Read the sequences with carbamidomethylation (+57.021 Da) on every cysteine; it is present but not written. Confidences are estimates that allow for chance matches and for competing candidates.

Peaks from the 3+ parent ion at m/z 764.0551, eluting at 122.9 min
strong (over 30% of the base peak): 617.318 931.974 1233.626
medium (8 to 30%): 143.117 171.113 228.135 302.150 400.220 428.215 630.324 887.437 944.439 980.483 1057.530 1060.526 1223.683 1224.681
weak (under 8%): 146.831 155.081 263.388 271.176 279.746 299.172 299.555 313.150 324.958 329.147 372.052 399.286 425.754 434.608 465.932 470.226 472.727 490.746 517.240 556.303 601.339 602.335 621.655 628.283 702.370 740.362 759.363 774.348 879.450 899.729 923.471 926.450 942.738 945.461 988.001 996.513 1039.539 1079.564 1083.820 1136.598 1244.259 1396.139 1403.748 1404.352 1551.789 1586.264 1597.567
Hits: {"AVGAEPNTFGIPGVTDYGHFLK": 0.99}
Mods: none; Elemental formula: C106H156N26O31; Calculated mass: 2289.1430 Da; Species: Saccharomyces cerevisiae; Neutral mass: 2289.143 Da; Cleavage: one end was not made by the enzyme; Order not fixed by the main ion series: A1-V2, P6-T8, P12-G13, D16-Y17, G18-K22
Peak assignments: 601.339 is y5+ | 879.450 is y7+ | 980.483 is y8+ | 490.746 is y8++ | 1079.564 is y9+ | 1233.626 is y11+ | 617.318 is y11++ | 1403.748 is y13+ | 702.370 is y13++ | 931.974 is y17++ | 996.513 is y18++ | 1060.526 is y20++ | 171.113 is b2+ | 228.135 is b3+ | 299.172 is b4+ | 428.215 is b5+ | 740.362 is b8+ | 887.437 is b9+ | 944.439 is b10+ | 1057.530 is b11+ | 923.471 is y17-NH3++ | 926.450 is b10-H2O+ | 1039.539 is b11-H2O+ | 143.117 is a2+ | 271.176 is a4+ | 400.220 is a5+ | 155.081 is internal PG | 313.150 is internal PNT | 470.226 is internal PGVTD | 517.240 is internal PNTFG | 630.324 is internal PNTFGI

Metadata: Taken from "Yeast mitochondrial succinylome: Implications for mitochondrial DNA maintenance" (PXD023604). This sample is of Saccharomyces cerevisiae origin. Recorded for this sample: material: mitochondria (mitoplasts); genotype: wild type; extract: anti-succinyllysine enrichment. The digesting enzyme was trypsin. Mass spectrometer: LTQ Orbitrap Elite. Fragmentation method: HCD.